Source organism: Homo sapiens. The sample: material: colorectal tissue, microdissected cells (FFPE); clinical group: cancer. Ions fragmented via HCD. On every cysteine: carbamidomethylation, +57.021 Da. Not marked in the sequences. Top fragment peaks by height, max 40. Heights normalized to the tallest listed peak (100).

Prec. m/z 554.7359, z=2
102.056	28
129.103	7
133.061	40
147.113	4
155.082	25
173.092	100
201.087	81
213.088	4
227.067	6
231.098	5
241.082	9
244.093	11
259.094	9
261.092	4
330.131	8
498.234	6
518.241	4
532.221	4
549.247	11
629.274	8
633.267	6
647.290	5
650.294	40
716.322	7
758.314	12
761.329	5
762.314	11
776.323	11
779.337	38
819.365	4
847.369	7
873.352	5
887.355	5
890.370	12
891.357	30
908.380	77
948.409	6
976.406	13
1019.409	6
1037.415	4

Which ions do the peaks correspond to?
133.061 (y1) | 549.247 (y4) | 650.294 (y5) | 779.337 (y6) | 908.380 (y7) | 1037.415 (y8) | 201.087 (b2) | 330.131 (b3) | 716.322 (b6) | 847.369 (b7) | 976.406 (b8) | 244.093 (y2-H2O) | 532.221 (y4-NH3) | 633.267 (y5-NH3) | 761.329 (y6-H2O) | 762.314 (y6-NH3) | 890.370 (y7-H2O) | 891.357 (y7-NH3) | 1019.409 (y8-H2O) | 173.092 (a2) | 819.365 (a7) | 948.409 (a8) | 213.088 (internal-ET-H2O) | 231.098 (internal-ET) | 241.082 (internal-EE-H2O) | 259.094 (internal-EE) | 261.092 (internal-ME) | 518.241 (internal-ETRM) | 102.056 (Imm-E)

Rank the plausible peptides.
1. AEEETRMEN (0.99)

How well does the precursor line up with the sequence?
The m/z should be 554.7324 in theory, so the error is +6.3 ppm.

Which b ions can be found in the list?
b2, b3, b6, b7 and b8.

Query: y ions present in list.
y1, y4, y5, y6, y7 and y8.